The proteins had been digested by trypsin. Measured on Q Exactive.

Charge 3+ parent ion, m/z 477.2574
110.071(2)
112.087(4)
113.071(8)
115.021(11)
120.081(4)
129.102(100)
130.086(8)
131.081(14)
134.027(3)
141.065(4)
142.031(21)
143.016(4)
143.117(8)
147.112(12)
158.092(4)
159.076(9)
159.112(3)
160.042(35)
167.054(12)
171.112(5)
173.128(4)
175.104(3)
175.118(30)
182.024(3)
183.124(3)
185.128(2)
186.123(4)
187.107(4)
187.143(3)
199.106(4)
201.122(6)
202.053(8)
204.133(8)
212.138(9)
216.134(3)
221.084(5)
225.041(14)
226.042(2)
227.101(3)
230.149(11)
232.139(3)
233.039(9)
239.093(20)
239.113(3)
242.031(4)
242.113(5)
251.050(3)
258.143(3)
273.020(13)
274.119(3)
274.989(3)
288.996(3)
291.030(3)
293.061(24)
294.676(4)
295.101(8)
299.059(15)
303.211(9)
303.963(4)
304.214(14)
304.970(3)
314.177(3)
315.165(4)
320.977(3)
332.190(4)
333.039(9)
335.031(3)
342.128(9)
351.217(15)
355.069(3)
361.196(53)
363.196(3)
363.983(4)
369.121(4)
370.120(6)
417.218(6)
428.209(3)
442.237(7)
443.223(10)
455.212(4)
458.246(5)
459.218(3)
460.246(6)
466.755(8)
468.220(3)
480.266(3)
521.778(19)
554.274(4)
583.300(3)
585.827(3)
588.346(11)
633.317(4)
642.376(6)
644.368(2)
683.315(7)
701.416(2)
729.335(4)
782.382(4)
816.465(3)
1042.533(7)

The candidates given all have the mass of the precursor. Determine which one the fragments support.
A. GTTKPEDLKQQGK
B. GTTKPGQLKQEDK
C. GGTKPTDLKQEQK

A fits best. Matched b and y ion counts: 13 for A, 5 for B and 1 for C.

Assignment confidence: almost certain
Fragment ions: 129.102 (y1-18), 130.086 (y1-17), 131.081 (a2), 141.065 (b2-18), 147.112 (y1), 159.076 (b2), 186.123 (y2-18), 187.107 (y2-17), 204.133 (y2), 242.113 (b3-18), 294.676 (y5(2+)), 315.165 (y3-17), 332.190 (y3), 351.217 (y6(2+)), 442.237 (y4-18), 443.223 (y4-17), 460.246 (y4), 521.778 (y9(2+)), 585.827 (y10(2+)), 588.346 (y5), 633.317 (b12-18(2+)), 729.335 (b7), 816.465 (y7), 1042.533 (y9)